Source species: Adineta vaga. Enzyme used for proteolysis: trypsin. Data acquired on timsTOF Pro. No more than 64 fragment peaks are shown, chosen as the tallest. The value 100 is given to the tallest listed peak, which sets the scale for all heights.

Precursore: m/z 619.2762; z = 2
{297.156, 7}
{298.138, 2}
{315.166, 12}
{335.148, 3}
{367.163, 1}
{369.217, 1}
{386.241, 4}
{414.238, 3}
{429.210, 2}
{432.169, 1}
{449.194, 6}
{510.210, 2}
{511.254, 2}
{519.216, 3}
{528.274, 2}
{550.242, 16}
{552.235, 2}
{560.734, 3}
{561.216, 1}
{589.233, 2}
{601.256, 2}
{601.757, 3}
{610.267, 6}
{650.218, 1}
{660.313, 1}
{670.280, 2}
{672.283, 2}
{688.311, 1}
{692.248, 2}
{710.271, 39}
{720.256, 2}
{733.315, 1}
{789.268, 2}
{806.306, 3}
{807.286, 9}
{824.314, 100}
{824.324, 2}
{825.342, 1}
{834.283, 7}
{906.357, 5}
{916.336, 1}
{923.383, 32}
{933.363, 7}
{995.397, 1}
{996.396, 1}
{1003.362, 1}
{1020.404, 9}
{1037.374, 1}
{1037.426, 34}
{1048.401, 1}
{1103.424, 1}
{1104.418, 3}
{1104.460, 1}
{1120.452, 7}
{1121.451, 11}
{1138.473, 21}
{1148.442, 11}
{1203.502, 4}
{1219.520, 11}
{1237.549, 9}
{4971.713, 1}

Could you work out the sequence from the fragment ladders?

The precursor sits at m/z 619.2762 with charge 2+, so the neutral mass is 1236.538 Da.

In the y series, reading runs from the C-terminus and begins at water plus a proton (19.018):
y2 335.148: +316.130 = tentatively C(+57.02) + R, order unknown
y3 449.194: +114.046 = N
y4 550.242: +101.048 = T
y5 710.271: +160.029 = C(+57.02)
y6 824.314: +114.043 = N
y7 923.383: +99.069 = V
y8 1037.426: +114.043 = N
y9 1138.473: +101.047 = T
What is left from the last y ion to MH+: 99.07 = V

From a start of one proton (1.007), the b ions read from the N-terminal end:
b 315.166: +314.159 = tentatively K + W, order unknown
b 414.238: +99.072 = V
b 528.274: +114.036 = N
b 688.311: +160.037 = C(+57.02)

So far the sequence reads VTNVNC[Carbamidomethyl]TN{316.130}, with masses in place of the unread parts.

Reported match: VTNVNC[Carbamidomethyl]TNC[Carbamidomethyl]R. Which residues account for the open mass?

Gap 316.130 -> C[Carbamidomethyl]R (316.132)
The whole peptide comes to 1236.534 Da, against 1236.538 measured.

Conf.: almost certain, 99%
Annotation: y2 335.148, y3 449.194, y4 550.242, y5 710.271, y6 824.314, y7 923.383, y8 1037.426, y8^2 519.216, y9 1138.473, b3 315.166, b4 414.238, b5 528.274, b6 688.311, y3-NH3 432.169, y6-H2O 806.306, y6-NH3 807.286, y7-NH3 906.357, y8-NH3 1020.404, y8-H2O^2 510.210, y9-NH3 1121.451, y9-H2O^2 560.734, b3-H2O 297.156, b3-NH3 298.138, b5-NH3 511.254, a4 386.241, a6 660.313, precursor-H2O^2 610.267, precursor 1237.549, int. TNVN 429.210